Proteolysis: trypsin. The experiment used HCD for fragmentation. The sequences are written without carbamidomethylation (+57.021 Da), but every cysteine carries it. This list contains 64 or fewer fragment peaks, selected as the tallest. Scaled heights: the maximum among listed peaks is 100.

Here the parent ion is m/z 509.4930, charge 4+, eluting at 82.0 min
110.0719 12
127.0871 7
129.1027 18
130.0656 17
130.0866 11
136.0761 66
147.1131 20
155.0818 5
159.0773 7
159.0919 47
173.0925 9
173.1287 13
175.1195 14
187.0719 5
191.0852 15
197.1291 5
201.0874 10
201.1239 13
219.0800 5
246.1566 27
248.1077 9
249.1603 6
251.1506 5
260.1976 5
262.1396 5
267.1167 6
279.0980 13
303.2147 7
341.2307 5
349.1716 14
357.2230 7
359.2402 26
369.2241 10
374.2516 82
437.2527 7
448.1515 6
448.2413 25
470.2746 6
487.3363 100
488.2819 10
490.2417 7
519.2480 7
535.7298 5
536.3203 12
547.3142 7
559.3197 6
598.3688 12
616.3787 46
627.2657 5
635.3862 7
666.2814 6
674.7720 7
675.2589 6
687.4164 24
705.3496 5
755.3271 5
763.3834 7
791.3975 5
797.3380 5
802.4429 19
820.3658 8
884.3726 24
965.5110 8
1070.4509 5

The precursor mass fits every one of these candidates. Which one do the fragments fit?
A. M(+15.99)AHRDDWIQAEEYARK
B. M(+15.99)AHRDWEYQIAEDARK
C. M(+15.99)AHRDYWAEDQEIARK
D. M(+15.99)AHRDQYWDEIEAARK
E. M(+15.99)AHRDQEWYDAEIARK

Best fit: E

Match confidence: confident
Interpreted peaks:
110.0719 → Imm-H
129.1027 → y1-H2O+
130.0866 → y1-NH3+
136.0761 → Imm-Y
147.1131 → y1+
155.0818 → b2-CH4SO+
159.0773 → int(DA-CO)
159.0919 → Imm-W
173.0925 → int(AE-CO)
187.0719 → int(DA)
191.0852 → a2+
201.0874 → int(AE)
219.0800 → b2+
248.1077 → b4-NH3++
279.0980 → int(YD)
303.2147 → y2+
341.2307 → int(IAR)
357.2230 → y3-NH3+
374.2516 → y3+
448.2413 → b4-CH4SO+
470.2746 → int(EIAR)
487.3363 → y4+
535.7298 → b8++
598.3688 → y5-H2O+
616.3787 → y5+
627.2657 → b5+
674.7720 → b10++
687.4164 → y6+
755.3271 → b6+
802.4429 → y7+
820.3658 → b7-CH4SO+
884.3726 → b7+
965.5110 → y8+
1070.4509 → b8+